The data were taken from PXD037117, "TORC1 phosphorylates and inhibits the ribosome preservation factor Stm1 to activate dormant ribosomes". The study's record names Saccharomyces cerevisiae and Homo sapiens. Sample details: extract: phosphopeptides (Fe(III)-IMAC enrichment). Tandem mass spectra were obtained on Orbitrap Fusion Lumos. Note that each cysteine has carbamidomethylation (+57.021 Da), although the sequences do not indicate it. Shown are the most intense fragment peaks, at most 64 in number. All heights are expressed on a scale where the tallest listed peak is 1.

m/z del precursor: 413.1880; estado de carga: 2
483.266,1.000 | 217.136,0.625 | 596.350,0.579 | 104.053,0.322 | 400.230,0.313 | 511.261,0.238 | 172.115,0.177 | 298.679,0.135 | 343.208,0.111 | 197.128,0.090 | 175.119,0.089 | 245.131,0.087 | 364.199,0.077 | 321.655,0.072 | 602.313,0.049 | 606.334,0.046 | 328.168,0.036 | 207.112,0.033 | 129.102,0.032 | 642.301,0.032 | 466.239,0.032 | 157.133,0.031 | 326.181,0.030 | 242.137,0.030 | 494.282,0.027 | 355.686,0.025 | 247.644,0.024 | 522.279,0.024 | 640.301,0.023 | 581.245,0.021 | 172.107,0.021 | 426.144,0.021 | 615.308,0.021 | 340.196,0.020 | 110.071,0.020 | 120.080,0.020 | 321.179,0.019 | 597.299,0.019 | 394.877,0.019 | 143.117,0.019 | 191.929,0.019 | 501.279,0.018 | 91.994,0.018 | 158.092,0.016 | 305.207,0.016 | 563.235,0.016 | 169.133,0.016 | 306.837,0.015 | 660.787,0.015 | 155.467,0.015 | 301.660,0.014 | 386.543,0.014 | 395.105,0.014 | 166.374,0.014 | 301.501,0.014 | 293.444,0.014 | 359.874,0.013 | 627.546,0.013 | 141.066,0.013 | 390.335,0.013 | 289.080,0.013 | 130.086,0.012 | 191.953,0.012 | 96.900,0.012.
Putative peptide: MLT(ph)GPAR
Match probability: 99%
Calculated monoisotopic mass: 824.3616 Da; Precursor mass error: -0.2 ppm; Intensity explained: 71%; Backbone bonds with an ion: 4 of 6; Measured neutral mass: 824.361 Da
Annotation:
104.053	immonium M
158.092	y1-NH3
175.119	y1
217.136	a2
242.137	y5-H3PO4^2+
245.131	b2
298.679	y6-H3PO4^2+
326.181	y3-NH3
328.168	b3-H3PO4
343.208	y3
364.199	parent-H3PO4^2+
400.230	y4
426.144	b3
483.266	y5-H3PO4
563.235	y5-H2O
581.245	y5
596.350	y6-H3PO4